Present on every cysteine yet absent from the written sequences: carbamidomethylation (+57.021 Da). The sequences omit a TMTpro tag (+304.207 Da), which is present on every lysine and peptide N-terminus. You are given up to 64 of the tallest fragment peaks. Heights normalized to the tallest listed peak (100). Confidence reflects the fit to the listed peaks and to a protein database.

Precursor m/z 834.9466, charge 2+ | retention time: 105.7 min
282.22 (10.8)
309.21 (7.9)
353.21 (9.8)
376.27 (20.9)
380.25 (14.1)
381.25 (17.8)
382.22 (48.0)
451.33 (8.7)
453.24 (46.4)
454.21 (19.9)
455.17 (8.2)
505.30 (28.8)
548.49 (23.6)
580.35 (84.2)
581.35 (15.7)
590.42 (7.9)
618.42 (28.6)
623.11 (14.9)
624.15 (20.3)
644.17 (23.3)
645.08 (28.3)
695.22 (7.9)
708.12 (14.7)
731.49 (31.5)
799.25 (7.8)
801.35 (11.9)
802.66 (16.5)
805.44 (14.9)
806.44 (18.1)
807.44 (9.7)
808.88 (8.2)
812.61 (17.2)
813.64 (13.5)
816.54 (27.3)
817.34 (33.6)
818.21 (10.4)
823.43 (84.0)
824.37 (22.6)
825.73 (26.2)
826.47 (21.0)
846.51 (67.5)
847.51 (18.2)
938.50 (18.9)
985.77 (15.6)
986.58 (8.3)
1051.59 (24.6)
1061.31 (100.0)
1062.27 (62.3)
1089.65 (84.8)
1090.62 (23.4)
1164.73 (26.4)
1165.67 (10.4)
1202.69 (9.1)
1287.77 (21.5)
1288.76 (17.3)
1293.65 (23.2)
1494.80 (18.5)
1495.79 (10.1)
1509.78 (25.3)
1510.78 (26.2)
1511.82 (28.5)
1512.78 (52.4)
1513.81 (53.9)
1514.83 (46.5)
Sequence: AEIIDQDLYER, almost certain, 99%
PTMs: only the fixed ones | Mass error: +5.7 ppm | Backbone bonds with an ion: 9 of 10 | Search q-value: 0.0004 | Source protein: Epiplakin (EPPK1, P58107) | Taxon: Homo sapiens | Order taken from the database: Y9-E10
Peak assignments: 376.27 b1, 505.30 b2, 580.35 y4, 581.35 y4 M+1, 590.42 a3, 618.42 b3, 695.22 y5, 731.49 b4, 805.44 y6-H2O, 806.44 y6-NH3, 807.44 y6-NH3 M+1, 823.43 y6, 824.37 y6 M+1, 846.51 b5, 847.51 b5 M+1, 938.50 y7, 1051.59 y8, 1089.65 b7, 1090.62 b7 M+1, 1164.73 y9, 1165.67 y9 M+1, 1202.69 b8, 1293.65 y10, 1494.80 b10, 1495.79 b10 M+1

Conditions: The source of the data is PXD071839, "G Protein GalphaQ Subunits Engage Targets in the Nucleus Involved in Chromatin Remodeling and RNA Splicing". The sample analysed here came from Homo sapiens. The protein sample was treated with trypsin for digestion. The measurements used Orbitrap Fusion as the mass spectrometer and CID for fragmentation. Fragment m/z values are accurate only to about 0.5.